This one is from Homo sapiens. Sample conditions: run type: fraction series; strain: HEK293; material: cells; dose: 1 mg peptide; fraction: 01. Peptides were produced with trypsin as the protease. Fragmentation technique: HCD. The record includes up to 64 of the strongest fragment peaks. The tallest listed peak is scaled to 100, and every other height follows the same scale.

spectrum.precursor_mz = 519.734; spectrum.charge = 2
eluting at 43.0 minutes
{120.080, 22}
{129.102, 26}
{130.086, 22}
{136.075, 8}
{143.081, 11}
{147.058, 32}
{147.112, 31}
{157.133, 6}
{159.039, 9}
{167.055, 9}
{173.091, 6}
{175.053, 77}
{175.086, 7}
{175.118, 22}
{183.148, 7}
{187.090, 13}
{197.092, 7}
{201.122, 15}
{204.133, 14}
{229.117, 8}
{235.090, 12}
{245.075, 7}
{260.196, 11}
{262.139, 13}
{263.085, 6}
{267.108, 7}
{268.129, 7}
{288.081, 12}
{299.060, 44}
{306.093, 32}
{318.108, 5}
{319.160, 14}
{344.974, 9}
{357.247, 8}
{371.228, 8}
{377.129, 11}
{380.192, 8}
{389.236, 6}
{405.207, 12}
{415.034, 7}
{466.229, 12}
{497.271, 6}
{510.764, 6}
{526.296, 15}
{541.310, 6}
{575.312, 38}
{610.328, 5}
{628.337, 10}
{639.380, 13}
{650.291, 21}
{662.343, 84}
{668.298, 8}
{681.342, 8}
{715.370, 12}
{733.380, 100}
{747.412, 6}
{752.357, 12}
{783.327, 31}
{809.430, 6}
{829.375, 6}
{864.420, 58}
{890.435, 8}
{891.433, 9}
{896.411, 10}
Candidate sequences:
#1 (carb)-MMASGLTER - secure, 99%
Monoisotopic mass: 1037.4634 Da | Matched intensity: 45% | Protein: ATP-binding cassette sub-family F member 2 (ABCF2, Q9UG63) | Organism: Homo sapiens | Observed mass: 1037.453 Da | Stretches of unproven order: G5-L6, T7-E8
Assigned peaks:
* 733.38 = y7
* 662.34 = y6
* 175.05 = b1
* 864.42 = y8
* 575.31 = y5
* 306.09 = b2
* 147.06 = a1
* 175.12 = y1
* 288.08 = b2-18
* 715.37 = y7-18
* 405.21 = y3
* 377.13 = b3